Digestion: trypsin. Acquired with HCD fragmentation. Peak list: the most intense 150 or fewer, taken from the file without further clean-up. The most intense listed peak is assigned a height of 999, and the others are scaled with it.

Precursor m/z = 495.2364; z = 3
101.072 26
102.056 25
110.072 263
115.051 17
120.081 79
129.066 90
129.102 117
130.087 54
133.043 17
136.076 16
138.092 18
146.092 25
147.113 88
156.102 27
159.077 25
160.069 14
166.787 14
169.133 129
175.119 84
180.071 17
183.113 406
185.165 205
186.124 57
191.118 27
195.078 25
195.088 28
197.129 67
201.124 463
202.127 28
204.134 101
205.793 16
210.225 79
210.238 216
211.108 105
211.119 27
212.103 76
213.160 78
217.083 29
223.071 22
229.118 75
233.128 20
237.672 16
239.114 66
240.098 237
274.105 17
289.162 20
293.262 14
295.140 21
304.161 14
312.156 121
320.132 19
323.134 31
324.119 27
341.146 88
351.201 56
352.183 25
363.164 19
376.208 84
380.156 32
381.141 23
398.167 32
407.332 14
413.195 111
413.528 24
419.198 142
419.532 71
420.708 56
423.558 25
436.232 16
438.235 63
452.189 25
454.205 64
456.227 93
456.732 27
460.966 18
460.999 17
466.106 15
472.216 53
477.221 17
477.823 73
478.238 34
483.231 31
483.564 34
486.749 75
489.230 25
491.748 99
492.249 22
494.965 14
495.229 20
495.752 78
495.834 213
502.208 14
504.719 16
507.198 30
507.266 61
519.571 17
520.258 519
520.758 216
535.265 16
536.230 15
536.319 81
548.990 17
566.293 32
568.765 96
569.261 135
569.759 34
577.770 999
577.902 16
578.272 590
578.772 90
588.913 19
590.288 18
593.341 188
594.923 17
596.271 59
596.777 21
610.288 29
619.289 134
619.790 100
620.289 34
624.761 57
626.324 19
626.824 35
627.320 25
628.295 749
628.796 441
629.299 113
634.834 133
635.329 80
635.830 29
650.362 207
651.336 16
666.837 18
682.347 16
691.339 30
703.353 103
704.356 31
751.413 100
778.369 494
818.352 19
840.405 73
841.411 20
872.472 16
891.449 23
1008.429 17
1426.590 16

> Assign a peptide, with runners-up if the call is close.
EVTN[Deamidated]GAAHHQSFGK
Match confidence: 0.99

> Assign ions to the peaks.
- 101.07: immonium Q
- 102.06: a1
- 110.07: immonium H
- 120.08: immonium F
- 129.07: int(GA)
- 129.10: y1-H2O
- 130.09: y1-NH3
- 147.11: y1
- 186.12: y2-H2O
- 201.12: a2
- 202.13: a2 isotope
- 204.13: y2
- 211.11: b2-H2O
- 217.08: int(TN[Deamidated])
- 229.12: b2
- 274.11: int(TN[Deamidated]G)
- 312.16: b3-H2O
- 351.20: y3
- 352.18: y6++
- 363.16: int(QSF)
- 419.20: y12+++
- 419.53: y12+++ isotope
- 420.71: y7++
- 438.24: y4
- 456.23: y8++
- 456.73: y8++ isotope
- 483.23: y9-NH3++
- 489.23: p-H2O+++
- 491.75: y9++
- 492.25: y9++ isotope
- 520.26: y10++
- 520.76: y10++ isotope
- 566.29: y5
- 568.77: y11-H2O++
- 569.26: y11-NH3++
- 569.76: y11-NH3++ isotope
- 577.77: y11++
- 578.27: y11++ isotope
- 578.77: y11++ 2nd isotope
- 619.29: y12-H2O++
- 619.79: y12-H2O++ isotope
- 620.29: y12-H2O++ 2nd isotope
- 628.30: y12++
- 628.80: y12++ isotope
- 629.30: y12++ 2nd isotope
- 703.35: y6
- 704.36: y6 isotope
- 840.41: y7
- 841.41: y7 isotope